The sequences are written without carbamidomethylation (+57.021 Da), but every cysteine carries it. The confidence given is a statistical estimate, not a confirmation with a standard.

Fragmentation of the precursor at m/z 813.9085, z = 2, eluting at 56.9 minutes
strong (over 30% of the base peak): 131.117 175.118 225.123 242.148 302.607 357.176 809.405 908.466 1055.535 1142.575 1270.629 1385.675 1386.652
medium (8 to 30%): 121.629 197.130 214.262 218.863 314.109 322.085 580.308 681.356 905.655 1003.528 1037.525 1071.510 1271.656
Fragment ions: 175.118 y1, 580.308 y4, 681.356 y5, 809.405 y6, 908.466 y7, 1055.535 y8, 1142.575 y9, 1270.629 y10, 1385.675 y11, 242.148 b2, 357.176 b3, 1037.525 y8-H2O, 225.123 b2-NH3
Peptide call: LQDQSFVQTIYER
Estimated confidence: 99%
Competing matches: none close
Mods: none | Formula: C72H111N19O24 | Theoretical neutral mass: 1625.8049 Da | Precursor mass error: -1.5 ppm | Explained intensity: 62% | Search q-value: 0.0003 | From protein: Nephrocystin 3-like N-terminal domain-containing protein (ASPBRDRAFT_211648, A0A1L9U3L0) | Measured neutral mass: 1625.802 Da | Residues whose order the peaks leave open: L1-Q2, I10-E12

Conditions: Species: Aspergillus brasiliensis CBS 101740. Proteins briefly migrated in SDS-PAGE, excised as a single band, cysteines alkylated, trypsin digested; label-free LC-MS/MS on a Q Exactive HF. Conditions of this sample: strain: CBS 101740; material: conidia; treatment: untreated control; dose: 0 J/cm2. The peptides come from proteins digested with trypsin. Spectrometer: Q Exactive HF.